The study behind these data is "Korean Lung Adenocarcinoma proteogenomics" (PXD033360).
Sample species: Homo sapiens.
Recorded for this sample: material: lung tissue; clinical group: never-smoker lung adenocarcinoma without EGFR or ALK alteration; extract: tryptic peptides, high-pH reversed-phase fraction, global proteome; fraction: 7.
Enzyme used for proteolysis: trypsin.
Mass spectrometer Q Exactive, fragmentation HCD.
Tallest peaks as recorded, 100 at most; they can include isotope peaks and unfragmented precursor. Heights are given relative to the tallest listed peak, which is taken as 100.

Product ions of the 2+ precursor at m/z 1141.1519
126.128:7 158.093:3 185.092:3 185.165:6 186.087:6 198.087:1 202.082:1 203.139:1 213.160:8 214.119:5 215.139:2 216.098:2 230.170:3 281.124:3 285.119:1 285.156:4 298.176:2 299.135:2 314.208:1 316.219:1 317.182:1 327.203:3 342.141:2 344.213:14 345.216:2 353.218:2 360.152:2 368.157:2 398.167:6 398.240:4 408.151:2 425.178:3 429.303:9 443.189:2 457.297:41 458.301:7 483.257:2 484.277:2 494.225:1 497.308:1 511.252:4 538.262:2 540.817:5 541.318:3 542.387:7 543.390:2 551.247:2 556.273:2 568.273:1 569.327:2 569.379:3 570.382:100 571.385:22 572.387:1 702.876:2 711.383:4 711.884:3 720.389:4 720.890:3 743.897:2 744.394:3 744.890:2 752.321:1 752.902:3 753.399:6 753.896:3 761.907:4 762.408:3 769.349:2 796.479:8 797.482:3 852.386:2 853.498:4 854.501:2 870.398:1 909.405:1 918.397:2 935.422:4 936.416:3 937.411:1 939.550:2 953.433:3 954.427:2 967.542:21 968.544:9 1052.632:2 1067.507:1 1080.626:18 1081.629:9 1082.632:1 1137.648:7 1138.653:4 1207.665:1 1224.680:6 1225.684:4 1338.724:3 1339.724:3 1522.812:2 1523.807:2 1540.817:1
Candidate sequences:
1) (tmt)-NLIPEGNIGSNTTLVLVNAI (secure)
PTMs: a TMT 6/10/11-plex tag on the N-terminus
Monoisotopic mass: 2280.2892 Da
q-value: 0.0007
Source protein: Serpin B3 (SERPINB3, P29508)
Measured neutral mass: 2280.289 Da
Peak identities:
reporter: 126.128
internal NA-CO: 158.093
internal LV-CO: 185.165
internal NA: 186.087
internal NT-H2O: 198.087
internal SN: 202.082
y2: 203.139
internal LV: 213.160
internal VN: 214.119
internal TL: 215.139
internal NT: 216.098
cleaved tag: 230.170
internal GNI: 285.156
internal TLV: 314.208
a1: 316.219
y3: 317.182
internal LVN: 327.203
b1: 344.213
b1 M+1: 345.216
internal GSNT: 360.152
internal PEGN: 398.167
y4-H2O: 398.240
a2: 429.303
b2: 457.297
b2 M+1: 458.301
internal PEGNI: 511.252
a3: 542.387
a3 M+1: 543.390
internal PEGNIG: 568.273
b3: 570.382
b3 M+1: 571.385
b3 M+2: 572.387
b5: 796.479
b5 M+1: 797.482
b6: 853.498
b6 M+1: 854.501
a7: 939.550
b7: 967.542
b7 M+1: 968.544
a8: 1052.632
b8: 1080.626
b8 M+1: 1081.629
b8 M+2: 1082.632
b9: 1137.648
b9 M+1: 1138.653
b10: 1224.680
b10 M+1: 1225.684
b11: 1338.724
b11 M+1: 1339.724
b13-H2O: 1522.812
b13-H2O M+1: 1523.807
b13: 1540.817